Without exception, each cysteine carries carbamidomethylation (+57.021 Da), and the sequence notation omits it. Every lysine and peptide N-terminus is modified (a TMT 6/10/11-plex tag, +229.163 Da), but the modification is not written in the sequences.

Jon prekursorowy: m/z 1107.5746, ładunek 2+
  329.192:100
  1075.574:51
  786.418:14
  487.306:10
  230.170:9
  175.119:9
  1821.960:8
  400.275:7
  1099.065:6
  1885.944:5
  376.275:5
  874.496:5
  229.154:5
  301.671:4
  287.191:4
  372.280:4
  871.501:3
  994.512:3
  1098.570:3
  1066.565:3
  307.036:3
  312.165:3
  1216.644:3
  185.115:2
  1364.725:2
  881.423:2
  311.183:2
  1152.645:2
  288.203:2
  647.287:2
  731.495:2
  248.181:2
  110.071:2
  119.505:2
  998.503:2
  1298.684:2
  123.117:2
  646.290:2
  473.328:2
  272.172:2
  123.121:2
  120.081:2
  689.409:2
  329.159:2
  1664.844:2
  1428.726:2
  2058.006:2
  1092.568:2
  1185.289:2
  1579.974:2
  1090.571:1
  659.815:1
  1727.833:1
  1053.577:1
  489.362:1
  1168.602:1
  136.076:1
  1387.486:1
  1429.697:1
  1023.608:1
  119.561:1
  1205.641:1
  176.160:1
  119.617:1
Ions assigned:
| m/z | ion |
|---|---|
| 175.12 | y1 |
| 329.19 | y3 |
| 998.50 | y9 |
| 1168.60 | y11 |
| 1428.73 | y13 |
| 1727.83 | y16 |
| 287.19 | b1 |
| 400.28 | b2 |
| 487.31 | b3 |
| 786.42 | b6 |
| 1216.64 | b10 |
| 1885.94 | b16 |
| 311.18 | y3-18 |
| 312.17 | y3-17 |
| 1364.73 | y13-64 |
| 1053.58 | b9-64 |
| 1152.65 | b10-64 |
| 1821.96 | b16-64 |
| 372.28 | a2 |
| 1075.57 | prec-64(2+) |
| 1098.57 | prec-18(2+) |
| 1099.07 | prec-17(2+) |
| 230.17 | intact tag |
Peptide call: GISPSDIM[Oxidation]AVLNNVNDPGR (good, 90%)
Modified residues: oxidation on M8 | Elemental formula: C90[13C]4H157N26[15N]O32S | Precursor error: +1.5 ppm | Source protein: Lon protease (lon, A0A6P1ZFG2) | Order taken from the database: P4-D6, I7-M8, A9-V10, L11-D16, P17-G18

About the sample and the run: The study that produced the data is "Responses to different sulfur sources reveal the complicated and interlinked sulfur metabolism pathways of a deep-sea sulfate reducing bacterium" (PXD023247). Origin (species): Oceanidesulfovibrio marinus. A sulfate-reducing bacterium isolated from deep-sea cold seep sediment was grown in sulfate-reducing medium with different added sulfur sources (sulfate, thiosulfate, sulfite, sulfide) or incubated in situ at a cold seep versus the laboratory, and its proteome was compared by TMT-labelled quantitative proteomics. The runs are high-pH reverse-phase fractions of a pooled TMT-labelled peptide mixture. Enzymatic digestion was performed using trypsin. The measurements used Q Exactive Plus as the mass spectrometer and HCD for fragmentation.